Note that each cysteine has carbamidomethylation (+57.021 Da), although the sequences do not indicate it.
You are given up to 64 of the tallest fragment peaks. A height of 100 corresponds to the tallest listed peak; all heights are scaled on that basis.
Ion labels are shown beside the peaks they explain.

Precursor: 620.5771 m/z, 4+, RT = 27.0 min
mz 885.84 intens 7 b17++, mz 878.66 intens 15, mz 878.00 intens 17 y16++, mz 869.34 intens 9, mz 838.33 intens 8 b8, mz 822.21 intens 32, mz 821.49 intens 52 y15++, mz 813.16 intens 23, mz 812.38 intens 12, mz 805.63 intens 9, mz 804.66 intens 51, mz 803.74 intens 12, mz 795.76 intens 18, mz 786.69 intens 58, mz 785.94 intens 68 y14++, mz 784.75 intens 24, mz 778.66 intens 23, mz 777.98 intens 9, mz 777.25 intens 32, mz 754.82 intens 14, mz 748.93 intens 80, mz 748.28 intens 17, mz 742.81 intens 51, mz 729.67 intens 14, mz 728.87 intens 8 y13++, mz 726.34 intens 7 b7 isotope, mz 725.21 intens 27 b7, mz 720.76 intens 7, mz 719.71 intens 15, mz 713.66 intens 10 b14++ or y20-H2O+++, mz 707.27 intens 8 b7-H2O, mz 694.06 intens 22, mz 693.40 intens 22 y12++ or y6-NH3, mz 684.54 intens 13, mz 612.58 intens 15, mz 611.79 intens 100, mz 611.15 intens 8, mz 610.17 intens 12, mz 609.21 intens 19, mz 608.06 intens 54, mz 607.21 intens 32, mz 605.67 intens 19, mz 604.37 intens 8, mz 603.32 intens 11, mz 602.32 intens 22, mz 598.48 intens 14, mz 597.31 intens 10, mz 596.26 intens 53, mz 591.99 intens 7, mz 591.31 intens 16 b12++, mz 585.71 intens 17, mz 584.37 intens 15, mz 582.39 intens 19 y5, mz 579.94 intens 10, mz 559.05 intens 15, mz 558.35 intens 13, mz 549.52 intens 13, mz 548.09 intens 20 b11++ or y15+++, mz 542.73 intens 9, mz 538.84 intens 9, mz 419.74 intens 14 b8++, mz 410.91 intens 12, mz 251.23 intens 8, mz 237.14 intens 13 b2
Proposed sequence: VHSGSEQLANASEDTKDKPKPLK
Assignment confidence: high, 99%
PTMs: none; Formula: C105H175N31O38; Calculated monoisotopic mass: 2478.2714 Da; Precursor mass error: +3.2 ppm; Bonds covered: 8 of 22; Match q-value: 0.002; Neutral mass: 2478.279 Da; Stretches of unproven order: V1-H2, S3-Q7, A11-S12, E13-D17, P19-K23

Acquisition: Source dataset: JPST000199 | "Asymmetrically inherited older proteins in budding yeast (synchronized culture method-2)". The sample was sourced from Saccharomyces cerevisiae. The digesting enzyme was trypsin. Acquired on LTQ Orbitrap. The fragment scans are low resolution (about ±0.5 m/z).